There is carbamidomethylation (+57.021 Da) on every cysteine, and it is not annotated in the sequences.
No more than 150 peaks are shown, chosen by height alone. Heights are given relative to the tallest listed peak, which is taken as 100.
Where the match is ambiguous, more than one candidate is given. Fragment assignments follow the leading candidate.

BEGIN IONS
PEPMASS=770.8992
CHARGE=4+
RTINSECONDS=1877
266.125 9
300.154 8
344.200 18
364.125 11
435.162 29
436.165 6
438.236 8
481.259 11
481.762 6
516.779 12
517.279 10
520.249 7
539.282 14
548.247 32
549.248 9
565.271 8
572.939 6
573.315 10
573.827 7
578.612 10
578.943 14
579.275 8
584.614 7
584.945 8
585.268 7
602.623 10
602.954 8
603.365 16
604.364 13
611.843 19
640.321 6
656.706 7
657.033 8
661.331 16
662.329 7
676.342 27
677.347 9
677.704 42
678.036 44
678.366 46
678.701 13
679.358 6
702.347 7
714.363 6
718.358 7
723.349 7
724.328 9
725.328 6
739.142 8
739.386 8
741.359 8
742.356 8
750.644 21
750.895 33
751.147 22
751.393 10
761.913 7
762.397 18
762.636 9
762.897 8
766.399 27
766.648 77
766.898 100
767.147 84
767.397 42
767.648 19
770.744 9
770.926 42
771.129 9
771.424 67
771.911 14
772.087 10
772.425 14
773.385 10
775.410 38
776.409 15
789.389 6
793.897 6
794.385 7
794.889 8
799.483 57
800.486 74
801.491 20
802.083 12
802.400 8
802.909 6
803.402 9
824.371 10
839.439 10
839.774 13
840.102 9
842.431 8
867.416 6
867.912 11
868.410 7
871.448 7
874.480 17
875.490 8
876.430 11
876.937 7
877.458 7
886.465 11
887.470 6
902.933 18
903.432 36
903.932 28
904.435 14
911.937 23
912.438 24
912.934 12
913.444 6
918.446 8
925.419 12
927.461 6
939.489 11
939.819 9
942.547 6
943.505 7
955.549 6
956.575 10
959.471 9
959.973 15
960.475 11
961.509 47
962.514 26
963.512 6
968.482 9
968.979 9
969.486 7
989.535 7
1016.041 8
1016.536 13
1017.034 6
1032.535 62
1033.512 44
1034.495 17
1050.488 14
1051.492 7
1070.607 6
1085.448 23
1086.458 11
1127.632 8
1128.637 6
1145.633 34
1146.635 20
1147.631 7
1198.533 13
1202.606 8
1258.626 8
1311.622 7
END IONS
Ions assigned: 766.90: precursor-NH3⁴⁺ M+1 | 767.15: precursor-NH3⁴⁺ M+2 | 766.65: precursor-NH3⁴⁺ | 1032.54: y9 | 961.51: y8 | 678.37: y18³⁺ M+2 | 678.04: y18³⁺ M+1 | 767.40: precursor-NH3⁴⁺ M+3 | 677.70: y18³⁺ | 775.41: y6 | 903.43: b17-NH3²⁺ | 1145.63: y10 | 548.25: b5-NH3 | 435.16: b4-NH3 | 903.93: b17-NH3²⁺ M+1 | 766.40: precursor-H2O⁴⁺ | 676.34: y5 | 962.51: y8 M+1 | 912.44: b17²⁺ M+1 | 911.94: b17²⁺ | 1146.64: y10 M+1 | 902.93: b17-H2O²⁺ | 874.48: y7 | 661.33: b6-NH3 | 959.97: b18-NH3²⁺ | 776.41: y6 M+1 | 904.44: b17-NH3²⁺ M+2 | 539.28: y4 | 1050.49: b10 | 1016.54: y18²⁺ M+1 | 839.77: y23³⁺ M+1 | 678.70: y18³⁺ M+3 | 912.93: b17²⁺ M+2 | 516.78: y9²⁺ | 481.26: y8²⁺ | 960.48: b18-NH3²⁺ M+1 | 867.91: b16-NH3²⁺ | 364.13: b3-NH3 | 839.44: y23³⁺ | 517.28: y9²⁺ M+1 | 573.32: y10²⁺ | 968.98: b18²⁺ M+1 | 968.48: b18²⁺ | 266.13: b2 | 959.47: b18-H2O²⁺ | 549.25: b5-NH3 M+1 | 677.35: y5 M+1 | 840.10: y23³⁺ M+2 | 438.24: y3 | 1127.63: y10-H2O | 300.15: int DAL | 875.49: y7 M+1 | 794.89: b15-NH3²⁺ M+1 | 565.27: b5 | 584.95: b16³⁺ M+1 | 1016.04: y18²⁺ | 718.36: b7-NH3 | 868.41: b16-NH3²⁺ M+1 | 1147.63: y10 M+2 | 584.61: b16³⁺ | 943.51: y8-H2O | 702.35: int PKLSEM[+15.9949] | 969.49: b18²⁺ M+2 | 662.33: b6-NH3 M+1 | 1051.49: b10 M+1 | 794.39: b15-NH3²⁺ | 867.42: b16-H2O²⁺ | 436.17: b4-NH3 M+1 | 963.51: y8 M+2 | 1017.03: y18²⁺ M+2 | 789.39: b8-NH3 | 481.76: y8²⁺ M+1 | 793.90: b15-H2O²⁺ | 1128.64: y10-H2O M+1 | 913.44: b17²⁺ M+3
First choice: QHDALLGAEDPKLSEM[+15.9949]ALLASVVHTYQK (0.90)
PTMs: oxidation on M16
Precursor mass error: +0.9 ppm
Matched intensity: 58%
Bond coverage: 13 of 27
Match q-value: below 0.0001
Protein: Propionyl-CoA carboxylase, alpha subunit (pccA, Q1DDA2)
Location: 445-472
Organism: Myxococcus xanthus
Measured neutral mass: 3079.568 Da
Order taken from the database: Q1-H2, D3-L5, L6-D10, P11-M16, Y26-K28
Probable second peptide in the scan: VMLLCTGDMGFAAR, charge 2, m/z 771.36; its peaks: 344.20: b3 | 824.37: y8 | 925.42: y9 | 1085.45: y10 | 1198.53: y11 | 1311.62: y12

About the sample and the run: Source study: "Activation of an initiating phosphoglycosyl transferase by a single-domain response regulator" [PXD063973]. Species: Myxococcus xanthus DK 1622. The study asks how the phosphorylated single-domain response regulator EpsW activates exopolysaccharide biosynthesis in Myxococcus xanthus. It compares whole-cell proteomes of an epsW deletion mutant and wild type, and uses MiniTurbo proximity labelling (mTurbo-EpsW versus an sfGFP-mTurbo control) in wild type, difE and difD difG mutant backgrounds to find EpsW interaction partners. Conditions of this sample: strain: DK1622 background; material: cells. The proteins were cleaved with trypsin. Acquisition: HCD on Orbitrap Exploris 480.